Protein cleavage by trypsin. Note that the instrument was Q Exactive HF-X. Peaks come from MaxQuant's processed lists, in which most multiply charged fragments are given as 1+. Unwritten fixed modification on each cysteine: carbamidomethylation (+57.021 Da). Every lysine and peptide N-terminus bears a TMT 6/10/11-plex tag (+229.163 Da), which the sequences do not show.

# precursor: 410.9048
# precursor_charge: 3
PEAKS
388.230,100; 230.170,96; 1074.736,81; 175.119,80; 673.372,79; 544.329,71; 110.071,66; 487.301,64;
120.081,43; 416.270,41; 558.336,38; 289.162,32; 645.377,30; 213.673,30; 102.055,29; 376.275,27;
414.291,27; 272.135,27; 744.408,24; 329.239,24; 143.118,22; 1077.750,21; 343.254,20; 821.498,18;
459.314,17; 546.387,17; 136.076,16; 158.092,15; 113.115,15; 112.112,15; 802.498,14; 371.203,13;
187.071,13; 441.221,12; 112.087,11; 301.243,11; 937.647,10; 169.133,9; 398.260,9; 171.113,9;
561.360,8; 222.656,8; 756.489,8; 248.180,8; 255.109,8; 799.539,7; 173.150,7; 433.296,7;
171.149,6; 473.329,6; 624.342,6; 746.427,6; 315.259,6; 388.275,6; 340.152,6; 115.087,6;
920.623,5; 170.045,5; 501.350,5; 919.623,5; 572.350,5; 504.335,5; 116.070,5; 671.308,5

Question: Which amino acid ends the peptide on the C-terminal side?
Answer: R, that is, arginine.

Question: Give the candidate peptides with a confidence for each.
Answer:
1. VSAGEAVVNR: 0.99

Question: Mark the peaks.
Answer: 102.055 (immonium E), 112.087 (immonium R-NH3), 143.118 (int AV-CO), 158.092 (y(1)-NH3), 171.113 (int AV), 175.119 (y(1)), 187.071 (int GE), 230.170 (cleaved tag), 272.135 (y(2)-NH3), 289.162 (y(2)), 301.243 (a(1)), 329.239 (b(1)), 371.203 (y(3)-NH3), 388.230 (y(3)), 388.275 (a(2)), 398.260 (b(2)-H2O), 416.270 (b(2)), 459.314 (a(3)), 544.329 (b(4)), 558.336 (y(5)), 645.377 (a(5)), 673.372 (b(5)), 744.408 (b(6))

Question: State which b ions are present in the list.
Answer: b1, b2, b4, b5 and b6.

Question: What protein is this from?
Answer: Proteasome subunit beta type-9 (PSMB9, P28065), residues 40 to 49.

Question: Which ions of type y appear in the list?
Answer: y1, y2, y3 and y5.